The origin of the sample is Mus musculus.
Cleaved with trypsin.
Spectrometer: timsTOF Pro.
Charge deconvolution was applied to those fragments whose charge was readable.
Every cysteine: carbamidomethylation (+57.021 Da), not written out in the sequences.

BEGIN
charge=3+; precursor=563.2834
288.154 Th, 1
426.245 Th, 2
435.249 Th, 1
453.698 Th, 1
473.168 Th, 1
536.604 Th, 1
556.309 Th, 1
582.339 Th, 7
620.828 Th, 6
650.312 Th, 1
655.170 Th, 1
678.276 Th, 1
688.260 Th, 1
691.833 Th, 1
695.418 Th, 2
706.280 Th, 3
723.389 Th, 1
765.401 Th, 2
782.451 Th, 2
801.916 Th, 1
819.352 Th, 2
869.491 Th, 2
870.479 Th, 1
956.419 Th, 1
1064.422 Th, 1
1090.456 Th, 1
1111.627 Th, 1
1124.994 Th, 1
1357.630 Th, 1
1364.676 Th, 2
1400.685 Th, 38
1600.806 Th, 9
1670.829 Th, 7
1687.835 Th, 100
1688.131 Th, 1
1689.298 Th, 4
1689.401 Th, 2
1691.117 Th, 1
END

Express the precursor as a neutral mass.
(m/z − 1.00728) × 3 = 1686.828 Da.

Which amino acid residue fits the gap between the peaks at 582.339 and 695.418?
The distance between the peaks is 113.079, which fits the residue mass of leucine or isoleucine (L/I), 113.084.

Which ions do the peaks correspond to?
582.339 [y(5)], 695.418 [y(6) +L], 782.451 [y(7) +S], 869.491 [y(8) +S], 435.249 [y(8)^2], 1111.627 [y(10) +EL], 556.309 [y(10)^2], 620.828 [y(11)^2 +E], 1400.685 [y(12) +C], 1600.806 [y(13) +K[Lactyl]], 288.154 [b(2) +SK[Lactyl]], 706.280 [b(5) +CEE], 819.352 [b(6) +L], 453.698 [b(7)^2 +S], 426.245 [y(8)-H2O^2], 691.833 [y(12)-H2O^2], 688.260 [b(5)-H2O], 678.276 [a(5)], 1687.835 [prec]

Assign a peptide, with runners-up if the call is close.
1. SK[Lactyl]CEELSSLHGQLK	probable, 85%
2. something else	unlikely, 15%

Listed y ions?
y5, y6, y7, y8, y10, y11, y12 and y13.

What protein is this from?
Ribosome-binding protein 1 (Rrbp1, Q99PL5), residues 1134 to 1147; the same sequence is also encoded elsewhere (other genes: 1).

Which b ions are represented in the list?
b2, b5, b6 and b7.

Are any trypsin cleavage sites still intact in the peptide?
No missed sites.